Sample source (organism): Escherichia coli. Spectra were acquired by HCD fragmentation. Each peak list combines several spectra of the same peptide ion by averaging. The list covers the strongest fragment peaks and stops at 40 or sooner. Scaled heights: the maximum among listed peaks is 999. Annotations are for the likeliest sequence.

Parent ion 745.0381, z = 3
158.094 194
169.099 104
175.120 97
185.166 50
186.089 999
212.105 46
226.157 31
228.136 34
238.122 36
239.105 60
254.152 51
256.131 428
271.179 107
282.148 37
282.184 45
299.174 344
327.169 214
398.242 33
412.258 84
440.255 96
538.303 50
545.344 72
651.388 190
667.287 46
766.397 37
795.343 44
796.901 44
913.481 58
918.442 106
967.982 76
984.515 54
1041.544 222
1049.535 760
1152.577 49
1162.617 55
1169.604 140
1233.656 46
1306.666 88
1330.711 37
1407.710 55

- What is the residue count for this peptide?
  Residues: 21.

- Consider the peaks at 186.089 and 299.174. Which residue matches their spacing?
  Difference 113.085, in line with leucine or isoleucine (L/I) (residue mass 113.084).

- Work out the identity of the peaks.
  175.120 [y(1) +R], 538.303 [y(4) +SYL], 651.388 [y(5) +L], 913.481 [y(7) +FD], 984.515 [y(8) +A], 1041.544 [y(9) +G], 1169.604 [y(10) +Q], 1306.666 [y(11) +H], 1407.710 [y(12) +T], 796.901 [y(14)^2 +GQ], 918.442 [y(17)^2 +GAD], 967.982 [y(18)^2 +V], 186.089 [b(2) +(cam)-AG], 299.174 [b(3) +I], 398.242 [b(4) +V], 1152.577 [y(10)-17], 158.094 [a(2)], 271.179 [a(3)], 228.136 [int(VGA)]

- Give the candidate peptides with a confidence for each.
  (cam)-AGIVGADGQTHQGAFDLSYLR - 99%

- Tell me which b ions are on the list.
  b2, b3 and b4.

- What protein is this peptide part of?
  1-deoxy-D-xylulose-5-phosphate synthase (dxs, P77488), residues 421 to 441.

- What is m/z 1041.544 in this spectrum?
  The peak at m/z 1041.544 is the ion y(9), which here means the last 9 residues (GAFDLSYLR), charge 1+.